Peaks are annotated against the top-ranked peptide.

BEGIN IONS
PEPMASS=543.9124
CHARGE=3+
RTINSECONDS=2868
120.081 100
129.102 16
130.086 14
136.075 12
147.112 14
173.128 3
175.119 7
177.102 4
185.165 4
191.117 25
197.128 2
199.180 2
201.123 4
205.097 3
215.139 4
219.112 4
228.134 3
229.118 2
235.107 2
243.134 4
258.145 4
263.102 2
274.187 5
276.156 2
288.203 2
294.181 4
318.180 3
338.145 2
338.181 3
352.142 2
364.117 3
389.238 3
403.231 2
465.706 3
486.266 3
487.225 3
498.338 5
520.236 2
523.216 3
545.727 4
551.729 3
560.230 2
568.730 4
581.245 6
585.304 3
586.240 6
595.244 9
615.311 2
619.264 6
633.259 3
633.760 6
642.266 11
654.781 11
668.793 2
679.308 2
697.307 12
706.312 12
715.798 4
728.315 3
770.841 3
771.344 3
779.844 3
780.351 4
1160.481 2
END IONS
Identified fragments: 147.112 y1+, 294.181 y2+, 585.304 y5+, 706.312 y12++, 779.844 y13++, 520.236 y13+++, 219.112 b2+, 129.102 y1-H2O+, 130.086 y1-NH3+, 668.793 y11-H2O++, 697.307 y12-H2O++, 770.841 y13-H2O++, 191.117 a2+, 177.102 internal FG-CO, 205.097 internal FG, 228.134 internal LN, 235.107 internal SF, 318.180 internal GFI, 120.081 immonium F, 771.344 y13-H2O++ isotope, 780.351 y13++ isotope
Proposed sequence: AFGFIELNDGSFFK plus a calcium ion in place of two protons (+37.947 Da), site not determined - uncertain, 40%

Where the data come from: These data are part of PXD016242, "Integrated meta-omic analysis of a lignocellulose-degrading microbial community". Experimental condition: organism: SEM1b microbial consortium (Ruminiclostridium thermocellum, Coprothermobacter proteolyticus, Methanothermobacter thermautotrophicus and others); material: cells from culture; medium: spruce cellulose medium; time: 18 h. Proteins were proteolysed with trypsin. Which instrument and fragmentation? Q Exactive and HCD.